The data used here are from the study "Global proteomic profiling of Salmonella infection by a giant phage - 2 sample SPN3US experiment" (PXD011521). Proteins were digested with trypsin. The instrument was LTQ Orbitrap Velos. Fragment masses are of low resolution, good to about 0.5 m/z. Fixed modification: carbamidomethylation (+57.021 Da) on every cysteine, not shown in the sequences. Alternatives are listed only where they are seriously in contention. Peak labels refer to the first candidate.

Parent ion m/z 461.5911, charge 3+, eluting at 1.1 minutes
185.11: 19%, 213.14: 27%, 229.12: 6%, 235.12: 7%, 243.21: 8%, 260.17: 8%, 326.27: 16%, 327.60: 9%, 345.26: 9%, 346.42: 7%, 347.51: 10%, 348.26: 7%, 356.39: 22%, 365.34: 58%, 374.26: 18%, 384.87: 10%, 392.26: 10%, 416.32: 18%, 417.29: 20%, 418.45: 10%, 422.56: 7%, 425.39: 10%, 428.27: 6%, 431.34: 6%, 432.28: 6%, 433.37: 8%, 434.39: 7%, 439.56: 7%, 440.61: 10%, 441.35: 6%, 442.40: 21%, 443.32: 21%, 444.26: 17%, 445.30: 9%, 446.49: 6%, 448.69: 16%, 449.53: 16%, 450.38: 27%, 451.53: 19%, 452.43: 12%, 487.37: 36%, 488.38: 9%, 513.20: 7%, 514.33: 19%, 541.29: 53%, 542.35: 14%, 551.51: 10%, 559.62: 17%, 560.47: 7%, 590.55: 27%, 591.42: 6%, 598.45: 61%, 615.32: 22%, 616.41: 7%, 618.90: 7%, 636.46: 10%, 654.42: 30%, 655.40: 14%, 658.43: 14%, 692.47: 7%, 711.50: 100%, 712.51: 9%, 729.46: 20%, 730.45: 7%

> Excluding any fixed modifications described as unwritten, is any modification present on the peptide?
No modifications to list.

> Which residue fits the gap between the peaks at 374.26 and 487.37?
The gap comes to 113.11. The residue that fits is leucine or isoleucine (L/I), residue mass 113.08.

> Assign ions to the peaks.
260.17 = y2, 374.26 = y3, 487.37 = y4, 615.32 = y5, 729.46 = y6, 365.34 = y6 2+, 428.27 = b3, 541.29 = b4, 654.42 = b5, 384.87 = b6 2+, 448.69 = b7 2+, 618.90 = b10 2+, 243.21 = y2-NH3, 488.38 = y4 isotope, 542.35 = b4 isotope, 616.41 = y5 isotope, 655.40 = b5 isotope, 730.45 = y6 isotope

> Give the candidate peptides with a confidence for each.
YTYLINQLNIK
Match confidence: confident, 99%

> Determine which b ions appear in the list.
b3, b4, b5, b6, b7 and b10.